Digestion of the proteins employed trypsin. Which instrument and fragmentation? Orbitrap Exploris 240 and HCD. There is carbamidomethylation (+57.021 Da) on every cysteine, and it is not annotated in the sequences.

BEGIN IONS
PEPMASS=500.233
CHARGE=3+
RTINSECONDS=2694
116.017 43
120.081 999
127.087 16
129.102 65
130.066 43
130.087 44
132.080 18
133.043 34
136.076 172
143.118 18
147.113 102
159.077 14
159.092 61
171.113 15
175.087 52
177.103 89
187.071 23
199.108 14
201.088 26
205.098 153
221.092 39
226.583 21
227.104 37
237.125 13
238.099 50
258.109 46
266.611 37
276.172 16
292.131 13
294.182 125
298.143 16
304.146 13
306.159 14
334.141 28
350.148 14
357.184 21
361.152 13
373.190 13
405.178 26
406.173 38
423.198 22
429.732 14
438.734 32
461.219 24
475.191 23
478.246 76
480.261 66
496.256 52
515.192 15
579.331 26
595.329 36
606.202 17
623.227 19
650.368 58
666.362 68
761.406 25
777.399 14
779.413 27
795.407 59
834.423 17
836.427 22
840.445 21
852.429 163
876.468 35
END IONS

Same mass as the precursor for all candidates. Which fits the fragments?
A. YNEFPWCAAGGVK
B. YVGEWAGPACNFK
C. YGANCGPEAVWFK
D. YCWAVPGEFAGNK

The answer is C, YGANCGPEAVWFK. The number of matched b and y ions is 1 for A, 2 for B, 12 for C and 1 for D.

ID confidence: 0.99
Annotation: immonium F 120.08 | y1-H2O 129.10 | y1-NH3 130.09 | immonium C(cam) 133.04 | immonium Y 136.08 | internal AV-CO 143.12 | y1 147.11 | immonium W 159.09 | internal AV 171.11 | internal PE-CO 199.11 | internal EA 201.09 | b2 221.09 | internal PE 227.10 | y2-H2O 276.17 | b3 292.13 | y2 294.18 | internal PEA 298.14 | b4 406.17 | y7-H2O^2+ 429.73 | y7^2+ 438.73 | y3 480.26 | y4 579.33 | b6-NH3 606.20 | b6 623.23 | y5 650.37 | y6-H2O 761.41 | y6 779.41 | y7 876.47